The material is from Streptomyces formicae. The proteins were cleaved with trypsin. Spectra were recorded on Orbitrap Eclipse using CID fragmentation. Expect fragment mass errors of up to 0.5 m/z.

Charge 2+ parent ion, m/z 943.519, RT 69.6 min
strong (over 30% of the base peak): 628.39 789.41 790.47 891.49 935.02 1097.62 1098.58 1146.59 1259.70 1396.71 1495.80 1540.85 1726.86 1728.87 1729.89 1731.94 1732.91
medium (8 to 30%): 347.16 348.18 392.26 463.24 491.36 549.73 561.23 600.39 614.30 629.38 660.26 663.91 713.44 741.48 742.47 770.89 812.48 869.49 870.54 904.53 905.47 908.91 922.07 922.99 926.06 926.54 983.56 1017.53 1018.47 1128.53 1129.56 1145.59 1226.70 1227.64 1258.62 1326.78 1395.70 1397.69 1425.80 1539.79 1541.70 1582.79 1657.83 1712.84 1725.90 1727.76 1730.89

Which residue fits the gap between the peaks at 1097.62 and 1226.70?
Between the peaks lies a gap of 129.08, matching glutamate (E), for which the residue mass is 129.04.

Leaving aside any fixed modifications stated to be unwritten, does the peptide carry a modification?
Yes. On the peptide: a TMTpro tag on the N-terminus.

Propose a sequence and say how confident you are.
[+304.2071]-SVHLQLDEVVDTAR (high)

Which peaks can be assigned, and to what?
[(347.16, "y3"), (392.26, "b1"), (463.24, "a2"), (491.36, "b2"), (561.23, "y5"), (600.39, "a3"), (628.39, "b3"), (629.38, "b3 isotope"), (660.26, "y6"), (713.44, "a4"), (741.48, "b4"), (742.47, "b4 isotope"), (789.41, "y7"), (869.49, "b5"), (904.53, "y8"), (905.47, "y8 isotope"), (1017.53, "y9"), (1097.62, "b7"), (1128.53, "y10-17"), (1145.59, "y10"), (1226.70, "b8"), (1258.62, "y11"), (1395.70, "y12"), (1539.79, "b11")]

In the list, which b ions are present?
b1, b2, b3, b4, b5, b7, b8 and b11.

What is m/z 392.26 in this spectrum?
m/z 392.26 is identified as b1, representing the first residue (S), charge 1+.

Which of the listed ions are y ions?
y3, y5, y6, y7, y8, y9, y10, y11 and y12.